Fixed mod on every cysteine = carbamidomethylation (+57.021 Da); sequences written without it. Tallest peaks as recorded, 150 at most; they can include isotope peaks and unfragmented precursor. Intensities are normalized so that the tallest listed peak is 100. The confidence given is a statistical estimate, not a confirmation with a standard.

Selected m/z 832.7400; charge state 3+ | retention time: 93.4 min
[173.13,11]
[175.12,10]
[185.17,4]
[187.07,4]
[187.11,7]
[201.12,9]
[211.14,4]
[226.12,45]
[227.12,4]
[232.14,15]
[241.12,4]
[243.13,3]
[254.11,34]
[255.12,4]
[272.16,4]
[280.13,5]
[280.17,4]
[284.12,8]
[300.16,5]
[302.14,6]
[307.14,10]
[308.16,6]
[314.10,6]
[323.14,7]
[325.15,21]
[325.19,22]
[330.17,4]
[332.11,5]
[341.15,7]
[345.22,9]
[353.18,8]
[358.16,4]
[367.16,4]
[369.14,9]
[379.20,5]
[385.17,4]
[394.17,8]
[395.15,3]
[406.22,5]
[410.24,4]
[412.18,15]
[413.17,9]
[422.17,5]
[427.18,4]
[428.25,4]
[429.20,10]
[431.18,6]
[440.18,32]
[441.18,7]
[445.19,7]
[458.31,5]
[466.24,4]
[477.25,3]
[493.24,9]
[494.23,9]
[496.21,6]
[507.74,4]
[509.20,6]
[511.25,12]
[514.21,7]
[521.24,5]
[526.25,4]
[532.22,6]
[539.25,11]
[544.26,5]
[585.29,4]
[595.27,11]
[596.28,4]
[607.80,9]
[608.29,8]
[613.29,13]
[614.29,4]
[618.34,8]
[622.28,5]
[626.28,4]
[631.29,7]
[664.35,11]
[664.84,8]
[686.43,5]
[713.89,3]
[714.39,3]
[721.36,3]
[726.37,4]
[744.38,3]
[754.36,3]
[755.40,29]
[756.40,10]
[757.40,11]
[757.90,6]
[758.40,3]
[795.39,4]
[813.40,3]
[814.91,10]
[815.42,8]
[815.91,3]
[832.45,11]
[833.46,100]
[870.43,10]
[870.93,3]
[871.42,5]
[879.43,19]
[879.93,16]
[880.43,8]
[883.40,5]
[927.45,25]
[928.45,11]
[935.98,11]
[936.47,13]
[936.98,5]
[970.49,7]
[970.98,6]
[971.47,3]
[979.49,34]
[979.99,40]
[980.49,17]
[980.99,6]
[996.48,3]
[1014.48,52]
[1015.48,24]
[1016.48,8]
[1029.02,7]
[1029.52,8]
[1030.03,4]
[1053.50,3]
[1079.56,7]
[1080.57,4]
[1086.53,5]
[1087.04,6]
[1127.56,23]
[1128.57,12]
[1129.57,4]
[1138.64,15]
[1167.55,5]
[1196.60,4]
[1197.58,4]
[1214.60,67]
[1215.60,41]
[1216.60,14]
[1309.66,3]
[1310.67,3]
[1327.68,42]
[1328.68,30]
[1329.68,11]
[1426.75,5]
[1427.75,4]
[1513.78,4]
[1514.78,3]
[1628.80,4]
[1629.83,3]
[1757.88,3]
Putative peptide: D[Dehydrated]GVADVSIEDSVISLSGDHCIIGR (85%)
Mods: dehydration on D1 | Chemical formula: C104H170N30O39S | Monoisotopic mass: 2495.1962 Da | Precursor error: +0.8 ppm | Intensity explained: 70% | Backbone bonds with an ion: 21 of 23 | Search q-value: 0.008 | Source protein: Superoxide dismutase [Cu-Zn] (SOD1, P00441) | Residues: 93-116 | Protein's organism: Homo sapiens | Observed mass: 2495.198 Da
Peak labels:
* 175.12 = y1
* 232.14 = y2
* 345.22 = y3
* 458.31 = y4
* 618.34 = y5
* 755.40 = y6
* 870.43 = y7
* 927.45 = y8
* 1014.48 = y9
* 507.74 = y9^2
* 1127.56 = y10
* 1214.60 = y11
* 607.80 = y11^2
* 1327.68 = y12
* 664.35 = y12^2
* 1426.75 = y13
* 1513.78 = y14
* 757.40 = y14^2
* 1628.80 = y15
* 814.91 = y15^2
* 879.43 = y16^2
* 935.98 = y17^2
* 979.49 = y18^2
* 1029.02 = y19^2
* 1086.53 = y20^2
* 254.11 = b3
* 325.15 = b4
* 440.18 = b5
* 539.25 = b6
* 626.28 = b7
* 996.48 = y9-H2O
* 1196.60 = y11-H2O
* 1309.66 = y12-H2O
* 970.49 = y18-H2O^2
* 307.14 = b4-H2O
* 422.17 = b5-H2O
* 521.24 = b6-H2O
* 721.36 = b8-H2O
* 226.12 = a3
* 412.18 = a5
* 511.25 = a6
* 173.13 = int SI-CO
* 187.07 = int AD
* 187.11 = int VS
* 201.12 = int SI
* 243.13 = int IE
* 284.12 = int DVS-H2O
* 302.14 = int DVS
* 314.10 = int EDS-H2O
* 330.17 = int SIE
* 332.11 = int EDS
* 358.16 = int IED
* 431.18 = int EDSV
* 445.19 = int SIED
* 227.12 = a3 iso1
* 255.12 = b3 iso1
* 441.18 = b5 iso1
* 664.84 = y12^2 iso1
* 756.40 = y6 iso1
* 757.90 = y14^2 iso1
* 758.40 = y14^2 iso2
* 815.42 = y15^2 iso1
* 871.42 = y7 iso1
* 879.93 = y16^2 iso1
* 880.43 = y16^2 iso2
* 928.45 = y8 iso1
* 936.47 = y17^2 iso1
* 936.98 = y17^2 iso2
* 970.98 = y18-H2O^2 iso1
* 979.99 = y18^2 iso1
* 980.49 = y18^2 iso2
* 980.99 = y18^2 iso3
* 1015.48 = y9 iso1
* 1016.48 = y9 iso2
* 1029.52 = y19^2 iso1
* 1030.03 = y19^2 iso2
* 1087.04 = y20^2 iso1
* 1128.57 = y10 iso1
* 1129.57 = y10 iso2
* 1215.60 = y11 iso1
* 1216.60 = y11 iso2
* 1310.67 = y12-H2O iso1
* 1328.68 = y12 iso1
* 1329.68 = y12 iso2
* 1427.75 = y13 iso1
* 1514.78 = y14 iso1

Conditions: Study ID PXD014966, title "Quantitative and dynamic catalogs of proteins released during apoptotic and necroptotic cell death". Species of origin: Homo sapiens. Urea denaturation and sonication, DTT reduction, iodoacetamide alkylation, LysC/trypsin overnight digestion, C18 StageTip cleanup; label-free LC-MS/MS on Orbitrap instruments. Conditions of this sample: time: 3 h; method: label-free. Cleaved with trypsin. How were the ions fragmented? By HCD.